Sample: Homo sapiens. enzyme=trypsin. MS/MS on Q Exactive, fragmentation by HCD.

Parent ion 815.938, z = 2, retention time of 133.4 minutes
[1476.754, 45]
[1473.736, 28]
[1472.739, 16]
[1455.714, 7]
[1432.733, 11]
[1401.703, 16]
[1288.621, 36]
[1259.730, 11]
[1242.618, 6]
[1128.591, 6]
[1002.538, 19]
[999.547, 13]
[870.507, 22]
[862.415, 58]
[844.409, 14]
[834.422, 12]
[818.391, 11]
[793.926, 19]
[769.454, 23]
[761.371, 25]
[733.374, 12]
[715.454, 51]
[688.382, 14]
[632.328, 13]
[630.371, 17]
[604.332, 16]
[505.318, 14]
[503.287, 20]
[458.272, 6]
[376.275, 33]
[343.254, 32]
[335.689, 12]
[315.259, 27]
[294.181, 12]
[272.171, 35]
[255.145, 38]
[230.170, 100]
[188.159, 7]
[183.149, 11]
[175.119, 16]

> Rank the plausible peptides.
* (+229.16)-LC(+57.02)EETPITSVPR - 99%

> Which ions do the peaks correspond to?
175.119 is y1; 230.170 is tag ion; 255.145 is y2-NH3; 272.171 is y2; 315.259 is a1; 343.254 is b1; 458.272 is y4; 503.287 is b2; 604.332 is a3; 632.328 is b3; 733.374 is a4; 761.371 is b4; 769.454 is y7; 834.422 is a5; 844.409 is b5-H2O; 862.415 is b5; 870.507 is y8; 999.547 is y9; 1128.591 is y10; 1242.618 is b9-H2O; 1288.621 is y11

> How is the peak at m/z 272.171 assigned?
The peak at m/z 272.171 is assigned to y2, which represents the last 2 residues (PR), charge 1+.

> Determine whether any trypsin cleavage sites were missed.
None were missed.

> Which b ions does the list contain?
b1, b2, b3, b4 and b5.

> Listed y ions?
y1, y2, y4, y7, y8, y9, y10 and y11.